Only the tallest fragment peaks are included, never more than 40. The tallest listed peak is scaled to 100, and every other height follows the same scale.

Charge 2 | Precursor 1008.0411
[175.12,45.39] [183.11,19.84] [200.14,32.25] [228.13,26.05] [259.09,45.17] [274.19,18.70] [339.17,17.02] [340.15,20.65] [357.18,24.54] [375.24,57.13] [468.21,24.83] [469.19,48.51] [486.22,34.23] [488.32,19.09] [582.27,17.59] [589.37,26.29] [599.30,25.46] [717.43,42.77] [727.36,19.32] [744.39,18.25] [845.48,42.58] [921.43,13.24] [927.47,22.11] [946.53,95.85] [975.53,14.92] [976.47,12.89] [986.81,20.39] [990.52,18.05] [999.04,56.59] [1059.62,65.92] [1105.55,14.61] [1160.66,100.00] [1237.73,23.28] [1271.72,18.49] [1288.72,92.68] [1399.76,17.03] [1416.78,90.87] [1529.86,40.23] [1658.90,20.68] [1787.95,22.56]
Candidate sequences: {"QVEELQQTLTQQTLTVR": "99%"}
Matched intensity: 86%
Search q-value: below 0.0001
Taxon: Drosophila melanogaster
Peaks accounted for:
mz,ion
175.12,y1
200.14,a2
228.13,b2
259.09,internal EE
274.19,y2
339.17,b3-18
340.15,b3-17
357.18,b3
375.24,y3
468.21,b4-18
469.19,b4-17
486.22,b4
488.32,y4
582.27,b5-17
589.37,y5
599.30,b5
717.43,y6
727.36,b6
845.48,y7
946.53,y8
999.04,precursor-18^2
1059.62,y9
1160.66,y10
1288.72,y11
1399.76,y12-17
1416.78,y12
1529.86,y13
1658.90,y14
1787.95,y15

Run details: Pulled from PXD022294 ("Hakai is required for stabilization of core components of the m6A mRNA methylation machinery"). The sample originates from Drosophila melanogaster. Sample details: strain: S2R+; material: cells; genotype: control knockdown (lacZ dsRNA). The digesting enzyme was trypsin. Instrument used: Q Exactive Plus. Fragmentation used: HCD.